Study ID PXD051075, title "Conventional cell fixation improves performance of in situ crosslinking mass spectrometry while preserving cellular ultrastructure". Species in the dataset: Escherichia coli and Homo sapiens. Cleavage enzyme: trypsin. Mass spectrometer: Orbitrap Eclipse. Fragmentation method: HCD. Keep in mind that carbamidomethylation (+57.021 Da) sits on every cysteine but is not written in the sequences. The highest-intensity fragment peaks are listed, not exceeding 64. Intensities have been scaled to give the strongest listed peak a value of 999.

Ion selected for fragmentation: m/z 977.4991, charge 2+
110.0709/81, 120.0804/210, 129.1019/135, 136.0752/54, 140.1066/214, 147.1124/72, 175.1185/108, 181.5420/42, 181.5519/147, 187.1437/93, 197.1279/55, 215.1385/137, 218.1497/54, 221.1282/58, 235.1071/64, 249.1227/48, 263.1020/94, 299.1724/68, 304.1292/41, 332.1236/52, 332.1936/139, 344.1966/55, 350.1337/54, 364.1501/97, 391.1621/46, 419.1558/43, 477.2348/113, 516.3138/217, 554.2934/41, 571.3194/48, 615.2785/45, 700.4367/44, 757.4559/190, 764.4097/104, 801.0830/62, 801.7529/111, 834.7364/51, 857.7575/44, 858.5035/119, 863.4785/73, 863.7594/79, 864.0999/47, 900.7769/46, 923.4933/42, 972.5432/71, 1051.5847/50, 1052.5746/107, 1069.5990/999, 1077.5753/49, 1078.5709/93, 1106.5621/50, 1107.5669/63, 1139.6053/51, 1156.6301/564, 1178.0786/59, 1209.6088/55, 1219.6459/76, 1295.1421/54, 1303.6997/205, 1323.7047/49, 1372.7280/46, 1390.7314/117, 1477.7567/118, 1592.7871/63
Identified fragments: 147.1124 [y1 +K], 218.1497 [y2 +A], 332.1936 [y3 +N], 516.3138 [y4 +K[+56.0262]], 700.4367 [y5 +K[+56.0262]], 757.4559 [y6 +G], 858.5035 [y7 +T], 972.5432 [y8 +N], 1069.5990 [y9 +P], 1156.6301 [y10 +S], 1303.6997 [y11 +F], 1390.7314 [y12 +S], 1477.7567 [y13 +S], 1592.7871 [y14 +D], 215.1385 [b2 +LT], 477.2348 [b4 +FD], 129.1019 [y1-H2O], 1051.5847 [y9-H2O], 1052.5746 [y9-NH3], 1139.6053 [y10-NH3], 1372.7280 [y12-H2O], 197.1279 [b2-H2O], 344.1966 [b3-H2O], 187.1437 [a2], 221.1282 [TF-CO internal], 235.1071 [SF internal], 249.1227 [TF internal], 263.1020 [FD internal], 299.1724 [K[+56.0262]N internal], 332.1236 [FDS-H2O internal], 350.1337 [FDS internal], 364.1501 [TFD internal], 554.2934 [PNTGK[+56.0262] internal], 120.0804 [Imm-F]
Proposed sequence: LTFDSSFSPNTGK[+56.0262]K[+56.0262]NAK - probable
Elemental formula: C87H136N22O29
Theoretical neutral mass: 1952.9844 Da
Error: -0.4 ppm
Matched intensity: 69%
Bond coverage: 15 of 16
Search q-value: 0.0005
Source protein: Non-selective voltage-gated ion channel VDAC1 (VDAC1, P21796)
Residues: 97-113
Order taken from the database: L1-T2